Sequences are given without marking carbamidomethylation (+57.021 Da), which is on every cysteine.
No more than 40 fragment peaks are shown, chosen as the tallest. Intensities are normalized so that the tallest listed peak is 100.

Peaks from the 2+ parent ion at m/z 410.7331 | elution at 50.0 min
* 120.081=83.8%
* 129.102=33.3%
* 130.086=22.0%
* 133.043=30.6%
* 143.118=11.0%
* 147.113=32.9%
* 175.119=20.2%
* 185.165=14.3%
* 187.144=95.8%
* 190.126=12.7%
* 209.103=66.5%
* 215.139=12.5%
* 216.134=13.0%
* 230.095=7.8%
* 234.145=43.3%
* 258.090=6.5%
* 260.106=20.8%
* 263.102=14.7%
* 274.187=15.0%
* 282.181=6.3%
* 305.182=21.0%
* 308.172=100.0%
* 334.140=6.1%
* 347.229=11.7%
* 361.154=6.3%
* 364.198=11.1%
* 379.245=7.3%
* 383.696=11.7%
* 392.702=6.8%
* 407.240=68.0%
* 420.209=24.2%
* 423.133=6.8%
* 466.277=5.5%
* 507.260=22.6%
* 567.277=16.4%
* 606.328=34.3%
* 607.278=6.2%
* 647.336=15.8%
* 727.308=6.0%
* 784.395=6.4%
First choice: TLVCLSK (confident, 99%)
Modifications: only the fixed ones | Elemental formula: C35H65N9O11S | Calculated monoisotopic mass: 819.4524 Da | Error: -0.9 ppm | Explained intensity: 37% | Cleavages seen: 5 of 6 | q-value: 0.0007
What each peak is: {"147.113": "y1", "234.145": "y2", "347.229": "y3", "507.260": "y4", "606.328": "y5", "215.139": "b2", "129.102": "y1-H2O", "130.086": "y1-NH3", "216.134": "y2-H2O", "187.144": "a2", "361.154": "int. CLS", "133.043": "imm(C(cam))"}
Looks chimeric with: AHVVPCFDASK (3+), giving b2 209.103, y3 305.182, b3 308.172, b4 407.240, y4 420.209, y5 567.277, y6 727.308

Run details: Species in the dataset: Homo sapiens and Mus musculus. Proteins were digested with trypsin. The instrument in this experiment was Orbitrap Exploris 480.